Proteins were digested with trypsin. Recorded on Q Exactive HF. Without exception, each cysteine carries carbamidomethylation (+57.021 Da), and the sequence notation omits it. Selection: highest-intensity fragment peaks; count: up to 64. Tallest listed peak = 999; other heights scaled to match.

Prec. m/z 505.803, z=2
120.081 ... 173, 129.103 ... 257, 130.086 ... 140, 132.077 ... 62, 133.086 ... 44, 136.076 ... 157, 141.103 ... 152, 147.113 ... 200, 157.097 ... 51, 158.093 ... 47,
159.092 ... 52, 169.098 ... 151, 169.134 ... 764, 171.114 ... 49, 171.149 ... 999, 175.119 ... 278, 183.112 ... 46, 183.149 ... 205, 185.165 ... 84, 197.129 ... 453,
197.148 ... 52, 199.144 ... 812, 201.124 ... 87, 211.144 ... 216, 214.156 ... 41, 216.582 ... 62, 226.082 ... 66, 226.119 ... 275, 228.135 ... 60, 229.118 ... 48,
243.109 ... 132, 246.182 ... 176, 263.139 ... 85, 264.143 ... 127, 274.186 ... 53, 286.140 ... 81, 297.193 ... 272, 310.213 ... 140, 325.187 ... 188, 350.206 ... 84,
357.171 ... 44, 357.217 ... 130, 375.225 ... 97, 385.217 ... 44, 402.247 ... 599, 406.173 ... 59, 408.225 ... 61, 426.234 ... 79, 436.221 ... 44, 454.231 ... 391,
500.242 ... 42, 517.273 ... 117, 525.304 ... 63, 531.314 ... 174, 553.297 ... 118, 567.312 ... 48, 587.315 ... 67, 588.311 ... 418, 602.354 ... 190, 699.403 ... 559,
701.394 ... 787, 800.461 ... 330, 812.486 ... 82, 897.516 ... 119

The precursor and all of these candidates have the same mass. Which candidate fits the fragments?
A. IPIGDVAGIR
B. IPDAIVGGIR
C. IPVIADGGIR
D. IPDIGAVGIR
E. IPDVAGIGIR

C. Matched b and y ions by option: 4 for A, 5 for B, 9 for C, 5 for D and 5 for E.

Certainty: 99%
Ions assigned: 158.093 (y1-NH3); 175.119 (y1); 183.149 (a2); 211.144 (b2); 228.135 (int(GGI)); 310.213 (b3); 385.217 (y4-NH3); 402.247 (y4); 500.242 (y5-NH3); 517.273 (y5); 553.297 (int(PVIADG)); 588.311 (y6); 701.394 (y7); 800.461 (y8); 897.516 (y9)